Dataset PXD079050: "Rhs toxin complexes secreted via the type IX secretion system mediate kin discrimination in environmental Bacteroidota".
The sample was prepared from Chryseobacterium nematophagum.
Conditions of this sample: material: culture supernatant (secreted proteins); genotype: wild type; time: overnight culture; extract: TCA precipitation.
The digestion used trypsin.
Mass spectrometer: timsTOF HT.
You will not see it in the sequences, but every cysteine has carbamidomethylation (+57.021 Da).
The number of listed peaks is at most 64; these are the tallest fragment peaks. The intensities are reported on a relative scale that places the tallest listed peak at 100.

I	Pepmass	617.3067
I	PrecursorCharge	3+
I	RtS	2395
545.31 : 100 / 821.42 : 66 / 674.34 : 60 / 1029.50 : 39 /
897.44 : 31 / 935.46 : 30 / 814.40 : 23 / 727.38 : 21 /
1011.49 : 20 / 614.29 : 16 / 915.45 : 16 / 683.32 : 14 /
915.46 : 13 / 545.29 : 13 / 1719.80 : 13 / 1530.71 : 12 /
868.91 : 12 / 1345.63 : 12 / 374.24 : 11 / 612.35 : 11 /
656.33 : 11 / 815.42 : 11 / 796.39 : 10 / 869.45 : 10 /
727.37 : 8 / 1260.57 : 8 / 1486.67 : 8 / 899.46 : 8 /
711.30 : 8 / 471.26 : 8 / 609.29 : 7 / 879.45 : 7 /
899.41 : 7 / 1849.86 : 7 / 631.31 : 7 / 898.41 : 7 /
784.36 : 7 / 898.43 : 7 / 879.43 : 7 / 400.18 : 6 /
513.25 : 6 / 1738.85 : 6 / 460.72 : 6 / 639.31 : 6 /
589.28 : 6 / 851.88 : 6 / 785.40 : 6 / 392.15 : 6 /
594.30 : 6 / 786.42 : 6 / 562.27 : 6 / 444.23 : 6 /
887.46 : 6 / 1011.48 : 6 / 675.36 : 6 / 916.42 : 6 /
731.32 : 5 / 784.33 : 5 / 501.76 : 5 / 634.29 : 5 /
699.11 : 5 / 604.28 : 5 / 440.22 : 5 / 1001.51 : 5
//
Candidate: ITLHFDSTNFEGNVQK
Confidence: 0.99
Matched intensity: 61%
Bonds covered: 9 of 15
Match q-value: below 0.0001
Order taken from the database: T2-F5, G12-N13, V14-K16
What each peak is: 374.24 (y3); 400.18 (internal-EGNV); 471.26 (y4-NH3); 513.25 (internal-LHFD); 545.31 (y5); 562.27 (y10++); 612.35 (b5); 656.33 (y6-H2O); 674.34 (y6); 727.37 (b6); 796.39 (b7-H2O); 814.40 (b7); 821.42 (y7); 868.91 (y15++); 887.46 (a8); 897.44 (b8-H2O); 915.46 (b8); 935.46 (y8); 1001.51 (a9); 1011.49 (b9-H2O); 1029.50 (b9); 1345.63 (b12-NH3); 1719.80 (y15-NH3)